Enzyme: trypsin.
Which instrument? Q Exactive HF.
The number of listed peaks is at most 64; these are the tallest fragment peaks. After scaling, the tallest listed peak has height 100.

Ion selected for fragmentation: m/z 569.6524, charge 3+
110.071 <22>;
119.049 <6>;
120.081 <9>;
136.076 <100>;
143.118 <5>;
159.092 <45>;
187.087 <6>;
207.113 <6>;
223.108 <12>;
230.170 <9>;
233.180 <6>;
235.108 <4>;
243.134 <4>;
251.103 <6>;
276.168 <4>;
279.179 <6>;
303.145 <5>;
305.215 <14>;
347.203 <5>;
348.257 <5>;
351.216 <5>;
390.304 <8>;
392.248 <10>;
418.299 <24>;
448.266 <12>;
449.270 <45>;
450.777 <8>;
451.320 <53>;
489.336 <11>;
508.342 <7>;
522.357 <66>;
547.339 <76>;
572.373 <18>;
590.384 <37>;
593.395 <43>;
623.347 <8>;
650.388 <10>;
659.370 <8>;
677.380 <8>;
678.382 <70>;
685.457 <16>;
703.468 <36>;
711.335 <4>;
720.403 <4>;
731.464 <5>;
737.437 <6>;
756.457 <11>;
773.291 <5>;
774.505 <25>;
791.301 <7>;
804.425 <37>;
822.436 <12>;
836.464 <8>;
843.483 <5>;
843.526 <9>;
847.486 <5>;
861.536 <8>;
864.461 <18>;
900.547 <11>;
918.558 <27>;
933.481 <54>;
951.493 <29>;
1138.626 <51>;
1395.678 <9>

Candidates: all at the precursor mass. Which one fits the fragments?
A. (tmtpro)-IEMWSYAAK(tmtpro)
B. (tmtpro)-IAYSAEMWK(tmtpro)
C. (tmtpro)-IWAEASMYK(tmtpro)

A - (tmtpro)-IEMWSYAAK(tmtpro).

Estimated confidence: high, 99%
Peak annotations:
- y1, 451.320
- y2, 522.357
- y3, 593.395
- y4, 756.457
- y5, 843.483
- b1, 418.299
- b2, 547.339
- b3, 678.382
- b4, 864.461
- b5, 951.493
- b5-H2O, 933.481
- a1, 390.304
- a3, 650.388
- a4, 836.464
- int. YA-CO, 207.113
- int. SY-CO, 223.108
- int. YA, 235.108
- int. SY, 251.103
- imm Y, 136.076
- imm W, 159.092
- intact tag, 305.215